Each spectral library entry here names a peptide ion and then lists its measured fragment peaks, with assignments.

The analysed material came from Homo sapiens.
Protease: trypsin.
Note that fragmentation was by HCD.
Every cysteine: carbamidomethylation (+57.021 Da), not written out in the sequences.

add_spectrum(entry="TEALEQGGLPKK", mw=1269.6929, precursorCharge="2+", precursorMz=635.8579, ms2=[(110.729, 2), (129.104, 14, "y1-H2O"), (130.088, 5, "y1-NH3"), (136.077, 4), (140.072, 3), (147.114, 11, "y1"), (157.135, 5, "AL-CO internal"), (166.152, 2), (168.067, 3), (170.047, 3), (182.641, 3), (185.094, 11), (185.130, 5, "AL internal"), (201.090, 3, "EA internal"), (202.084, 7), (203.104, 64, "a2"), (204.135, 3), (216.946, 3), (218.200, 2), (225.126, 3, "LE-H2O internal"), (226.156, 37, "PK internal"), (227.105, 3), (231.099, 100, "b2"), (233.726, 3), (242.152, 3), (242.512, 3), (243.134, 3, "LE internal"), (255.021, 5), (259.110, 4), (279.803, 3), (284.013, 13), (284.126, 4, "b3-H2O"), (285.125, 3), (288.047, 3), (297.032, 4), (302.136, 97, "b3"), (312.996, 4), (313.025, 20), (314.171, 4, "EAL internal"), (341.195, 7), (354.251, 3, "y3-H2O"), (356.937, 3), (368.148, 3), (372.263, 80, "y3"), (387.226, 5, "a4"), (401.522, 3), (412.235, 7), (415.221, 11, "b4"), (419.745, 4, "y8-H2O(2+)"), (485.296, 6, "y9(2+)"), (520.811, 42, "y10(2+)"), (526.257, 4, "b5-H2O"), (535.999, 4), (541.279, 12), (542.369, 5, "y5"), (544.266, 5, "b5"), (585.334, 5, "y11(2+)"), (585.836, 6, "y11(2+) iso1"), (599.392, 46, "y6"), (613.846, 4), (626.857, 6, "precursor-H2O(2+)"), (640.349, 19), (708.491, 4), (709.437, 4), (710.424, 25, "y7-NH3"), (727.450, 32, "y7"), (733.939, 3), (826.431, 26), (838.493, 6), (839.480, 4), (856.495, 73, "y8"), (897.470, 6), (899.465, 7), (969.583, 42, "y9"), (1012.502, 5), (1031.523, 5), (1040.615, 66, "y10"), (1069.518, 11)])
Reliability: very strong, 99%